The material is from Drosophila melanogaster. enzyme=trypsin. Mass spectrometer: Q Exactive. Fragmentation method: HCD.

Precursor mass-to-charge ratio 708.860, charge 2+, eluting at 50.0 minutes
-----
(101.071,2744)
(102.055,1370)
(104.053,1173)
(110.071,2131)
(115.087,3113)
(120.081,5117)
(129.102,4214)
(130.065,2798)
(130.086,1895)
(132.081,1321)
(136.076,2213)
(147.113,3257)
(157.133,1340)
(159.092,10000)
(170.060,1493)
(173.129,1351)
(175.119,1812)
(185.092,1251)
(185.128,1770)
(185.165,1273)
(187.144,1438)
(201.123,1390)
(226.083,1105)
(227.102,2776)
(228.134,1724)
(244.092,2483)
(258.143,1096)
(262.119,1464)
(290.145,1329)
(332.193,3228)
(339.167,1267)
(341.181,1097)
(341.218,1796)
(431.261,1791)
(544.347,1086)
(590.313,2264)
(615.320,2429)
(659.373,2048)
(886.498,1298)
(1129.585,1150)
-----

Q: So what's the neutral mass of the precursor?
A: 1415.705 Da, from (m/z − 1.00728) × 2.

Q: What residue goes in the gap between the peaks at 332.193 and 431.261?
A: Spacing 99.068 -> valine (V), residue mass 99.068.

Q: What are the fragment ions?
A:
| m/z | ion |
|---|---|
| 101.071 | imm(Q) |
| 102.055 | imm(E) |
| 129.102 | y_1-H2O |
| 130.086 | y_1-NH3 |
| 147.113 | y_1 |
| 159.092 | imm(W) |
| 258.143 | y_2-NH3 |
| 332.193 | y_3 |
| 431.261 | y_4 |
| 544.347 | y_5 |
| 659.373 | y_6 |
| 886.498 | y_8 |
| 1129.585 | y_10 |

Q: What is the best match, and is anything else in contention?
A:
1. WTNENIDLVGQK (firm, 99%)

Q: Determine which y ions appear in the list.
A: y1, y3, y4, y5, y6, y8 and y10.

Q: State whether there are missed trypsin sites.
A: Count: 0.

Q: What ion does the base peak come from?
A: m/z 159.092 is identified as imm(W), representing the immonium ion of tryptophan.